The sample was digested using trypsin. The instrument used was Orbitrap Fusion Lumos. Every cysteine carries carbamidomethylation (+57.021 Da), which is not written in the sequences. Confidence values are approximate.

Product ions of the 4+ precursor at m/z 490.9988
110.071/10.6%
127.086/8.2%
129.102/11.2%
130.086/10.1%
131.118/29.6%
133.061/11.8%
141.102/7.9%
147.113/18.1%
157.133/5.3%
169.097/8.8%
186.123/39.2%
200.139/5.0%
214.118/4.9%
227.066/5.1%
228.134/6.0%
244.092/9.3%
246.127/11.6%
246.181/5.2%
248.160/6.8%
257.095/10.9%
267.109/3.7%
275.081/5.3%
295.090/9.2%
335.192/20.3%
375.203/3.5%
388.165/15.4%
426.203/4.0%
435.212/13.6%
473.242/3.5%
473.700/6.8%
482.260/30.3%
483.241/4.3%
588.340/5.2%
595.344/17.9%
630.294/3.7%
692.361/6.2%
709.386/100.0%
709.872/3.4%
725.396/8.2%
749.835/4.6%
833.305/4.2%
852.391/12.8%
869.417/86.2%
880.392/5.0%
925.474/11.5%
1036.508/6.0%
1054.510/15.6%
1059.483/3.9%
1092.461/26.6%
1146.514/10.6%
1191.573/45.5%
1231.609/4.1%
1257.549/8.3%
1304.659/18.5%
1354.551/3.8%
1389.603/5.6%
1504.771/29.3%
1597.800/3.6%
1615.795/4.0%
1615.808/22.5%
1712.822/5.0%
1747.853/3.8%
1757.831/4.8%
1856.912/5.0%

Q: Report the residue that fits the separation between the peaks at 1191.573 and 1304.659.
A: The match is leucine or isoleucine (L/I): gap 113.086, residue mass 113.084.

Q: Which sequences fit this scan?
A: NVDQSLIHEAEHDNLVK - 0.99

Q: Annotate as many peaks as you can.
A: y1 at 147.113, y2 at 246.181, y5 at 588.340, y6 at 725.396, y8 at 925.474, y9 at 1054.510, y10 at 1191.573, y11 at 1304.659, y13 at 1504.771, y15 at 1747.853, b2 at 214.118, b9 at 1036.508, y1-H2O at 129.102, y1-NH3 at 130.086, y14-NH3 at 1615.808, a2 at 186.123, int. NL-CO at 200.139, int. NL at 228.134, int. DQ at 244.092, int. HE at 267.109, imm(H) at 110.071

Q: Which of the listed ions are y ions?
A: y1, y2, y5, y6, y8, y9, y10, y11, y13 and y15.

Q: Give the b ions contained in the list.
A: b2 and b9.

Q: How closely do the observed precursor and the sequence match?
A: The m/z should be 490.9985 in theory, so the error is +0.5 ppm.

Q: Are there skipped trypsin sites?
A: Missed cleavages: none.